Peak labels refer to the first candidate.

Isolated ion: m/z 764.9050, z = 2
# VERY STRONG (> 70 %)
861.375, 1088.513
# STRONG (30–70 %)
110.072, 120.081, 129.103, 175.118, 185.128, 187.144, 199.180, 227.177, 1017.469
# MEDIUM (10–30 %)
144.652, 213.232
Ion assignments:
175.12,y1 +R
861.38,y9
1017.47,y11 +GV
1088.51,y12 +A
227.18,b2 +LL
199.18,a2
185.13,internal-LA
Best hit: LLTLAGVGDAAAN(deam)ADR
Match confidence: medium
Precursor neutral mass: 1527.795 Da

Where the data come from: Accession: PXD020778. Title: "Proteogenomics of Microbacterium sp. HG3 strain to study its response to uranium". Sample species: Microbacterium sp. Experimental condition: strain: HG3. The proteins had been digested by trypsin. The data come from Q Exactive HF.